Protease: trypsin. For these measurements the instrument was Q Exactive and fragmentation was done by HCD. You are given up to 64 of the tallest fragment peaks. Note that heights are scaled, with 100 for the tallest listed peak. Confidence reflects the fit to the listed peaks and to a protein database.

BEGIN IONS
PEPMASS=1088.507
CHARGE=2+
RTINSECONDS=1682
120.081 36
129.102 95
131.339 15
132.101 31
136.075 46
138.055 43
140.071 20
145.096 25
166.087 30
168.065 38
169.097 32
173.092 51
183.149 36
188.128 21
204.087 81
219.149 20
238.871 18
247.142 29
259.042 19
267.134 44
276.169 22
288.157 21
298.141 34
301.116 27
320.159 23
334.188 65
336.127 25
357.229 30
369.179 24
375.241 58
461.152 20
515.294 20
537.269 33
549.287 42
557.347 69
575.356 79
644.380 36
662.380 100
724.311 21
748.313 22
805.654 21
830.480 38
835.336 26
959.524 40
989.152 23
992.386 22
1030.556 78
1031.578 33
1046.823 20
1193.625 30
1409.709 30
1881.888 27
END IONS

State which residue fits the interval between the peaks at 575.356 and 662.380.
The gap is 87.024, which matches serine (S), residue mass 87.032.

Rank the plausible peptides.
- KFVTVSPAEAYTDEDGQATF (prob. 0.99)

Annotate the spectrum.
y1 +F = 166.087 | y2 +T = 267.134 | b2 +KF = 276.169 | b3 +V = 375.241 | b5 +TV = 575.356 | b6 +S = 662.380 | b8 +PA = 830.480 | b9 +E = 959.524 | b10 +A = 1030.556 | b11 +Y = 1193.625 | b13 +TD = 1409.709 | y3-H2O = 320.159 | b3-H2O = 357.229 | b5-H2O = 557.347 | b6-H2O = 644.380 | internal AT-CO = 145.096 | internal PA = 169.097 | internal AT = 173.092 | internal TVS = 288.157 | internal PAE = 298.141 | internal DGQ = 301.116 | internal PAEA = 369.179 | internal TDED = 461.152 | imm F = 120.081 | imm Y = 136.075